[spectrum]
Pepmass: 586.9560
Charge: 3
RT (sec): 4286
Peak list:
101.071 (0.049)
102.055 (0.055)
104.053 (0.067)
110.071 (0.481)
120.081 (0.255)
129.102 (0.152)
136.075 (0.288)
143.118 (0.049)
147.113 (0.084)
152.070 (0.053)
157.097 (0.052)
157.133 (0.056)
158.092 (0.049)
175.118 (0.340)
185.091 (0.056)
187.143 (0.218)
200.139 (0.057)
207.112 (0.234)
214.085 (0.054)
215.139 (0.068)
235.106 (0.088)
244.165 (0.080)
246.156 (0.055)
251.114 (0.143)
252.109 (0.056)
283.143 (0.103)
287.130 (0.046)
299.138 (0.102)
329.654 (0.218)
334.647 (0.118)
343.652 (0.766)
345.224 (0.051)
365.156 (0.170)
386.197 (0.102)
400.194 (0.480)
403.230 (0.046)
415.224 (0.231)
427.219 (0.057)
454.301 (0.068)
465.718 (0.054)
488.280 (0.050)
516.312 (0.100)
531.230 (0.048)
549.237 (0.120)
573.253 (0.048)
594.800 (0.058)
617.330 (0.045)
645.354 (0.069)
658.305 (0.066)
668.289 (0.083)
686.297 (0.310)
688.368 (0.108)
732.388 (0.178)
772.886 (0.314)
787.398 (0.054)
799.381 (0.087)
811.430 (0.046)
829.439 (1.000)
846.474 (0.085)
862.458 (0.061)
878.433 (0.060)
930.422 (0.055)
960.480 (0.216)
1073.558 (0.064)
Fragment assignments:
y1 +R 175.118
y3 +ID 403.230
y4 +L 516.312
y5 +E 645.354
y6 +S 732.388
y7 +P 829.439
y7^2 415.224
y8 +M 960.480
y9 +L 1073.558
b2 +[+42.0106]-AH 251.114
b3 +N 365.156
b5 +PS 549.237
b6 +H 686.297
b6^2 343.652
b7 +L 799.381
b7^2 400.194
b8 +M 930.422
b8^2 465.718
y1-17 158.092
y3-17 386.197
y7-18 811.430
b5-18 531.230
b6-18 668.289
b6-18^2 334.647
a6 658.305
internal-PS-28 157.097
internal-PS 185.091
internal-HN 252.109
internal-PSEL 427.219
immonium E 102.055
immonium M 104.053
immonium H 110.071
Sequence: [+42.0106]-AHNPSHLMPSELIDR
Probability: 99%
Lower-ranked matches: n/a
Formula: C75H119N23O24S
Share of listed intensity explained: 64%
Bond coverage: 11 of 14
Source protein: U6 snRNA-associated Sm-like protein LSm5 (LSM5, A0AAF6BQH0)
Protein positions: 2-16
Neutral mass: 1757.846 Da
Order not shown by the fragments: A1-H2, P4-S5, I13-D14

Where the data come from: The sample was taken from Marchantia polymorpha. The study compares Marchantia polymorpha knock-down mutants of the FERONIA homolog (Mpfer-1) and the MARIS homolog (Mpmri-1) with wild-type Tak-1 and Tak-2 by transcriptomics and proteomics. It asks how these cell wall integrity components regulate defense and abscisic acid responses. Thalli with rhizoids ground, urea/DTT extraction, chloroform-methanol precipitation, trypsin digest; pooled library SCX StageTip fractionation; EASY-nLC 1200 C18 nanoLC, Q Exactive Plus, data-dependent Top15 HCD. Experimental condition: run type: fraction series; material: thallus with rhizoids; pooled conditions: Tak-1, Tak-2, Mpfer-1, Mpmri-1; extract: strong cation exchange fractionation; fraction: SCX fraction 8. Peptides were generated by digestion with trypsin. Acquisition details: instrument Q Exactive Plus, fragmentation HCD.